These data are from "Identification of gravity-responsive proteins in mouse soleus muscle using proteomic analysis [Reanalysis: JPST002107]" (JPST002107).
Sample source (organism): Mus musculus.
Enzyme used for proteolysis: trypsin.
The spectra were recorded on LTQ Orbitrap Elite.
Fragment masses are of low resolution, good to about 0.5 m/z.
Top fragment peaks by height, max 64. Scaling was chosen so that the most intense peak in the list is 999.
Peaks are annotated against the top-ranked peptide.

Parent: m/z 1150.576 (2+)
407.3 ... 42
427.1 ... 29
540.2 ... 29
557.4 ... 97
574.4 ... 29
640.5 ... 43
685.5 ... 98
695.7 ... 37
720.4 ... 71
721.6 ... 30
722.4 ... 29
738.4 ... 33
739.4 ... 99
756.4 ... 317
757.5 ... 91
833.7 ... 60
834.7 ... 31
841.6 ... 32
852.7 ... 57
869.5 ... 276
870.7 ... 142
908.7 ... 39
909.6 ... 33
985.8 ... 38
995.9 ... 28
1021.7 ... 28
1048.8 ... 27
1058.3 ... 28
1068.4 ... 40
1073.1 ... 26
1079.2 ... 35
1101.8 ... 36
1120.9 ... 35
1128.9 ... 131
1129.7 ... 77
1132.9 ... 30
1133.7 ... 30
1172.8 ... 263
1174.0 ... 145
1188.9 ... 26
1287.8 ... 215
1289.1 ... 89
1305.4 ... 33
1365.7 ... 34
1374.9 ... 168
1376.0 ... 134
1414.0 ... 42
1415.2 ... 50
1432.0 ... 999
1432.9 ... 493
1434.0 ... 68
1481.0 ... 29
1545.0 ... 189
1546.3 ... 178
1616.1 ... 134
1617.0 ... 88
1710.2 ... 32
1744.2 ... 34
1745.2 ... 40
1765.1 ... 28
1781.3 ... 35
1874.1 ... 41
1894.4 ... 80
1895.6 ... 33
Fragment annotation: 407.3 y3 | 720.4 y6 | 833.7 y7 | 1172.8 y10 | 1287.8 y11 | 1374.9 y12 | 1432.0 y13 | 1545.0 y14 | 1616.1 y15 | 1744.2 y16 | 557.4 b4 | 685.5 b5 | 756.4 b6 | 869.5 b7 | 1128.9 b10 | 574.4 y5-NH3 | 1414.0 y13-H2O | 738.4 b6-H2O | 739.4 b6-NH3 | 852.7 b7-NH3 | 908.7 b8-H2O | 841.6 a7 | 985.8 a9 | 721.6 y6 isotope | 757.5 b6 isotope | 834.7 y7 isotope | 870.7 b7 isotope | 1129.7 b10 isotope | 1174.0 y10 isotope | 1376.0 y12 isotope | 1432.9 y13 isotope | 1617.0 y15 isotope | 1745.2 y16 isotope
Proposed peptide: SPWE(+57.02)QAIGSDPELLEALYPK
Match probability: 40%
Other possibilities: (+57.02)-SPWEQAIGSDPELLEALYPK (confidence 30%); none of these (confidence 30%)
Measured neutral mass: 2299.137 Da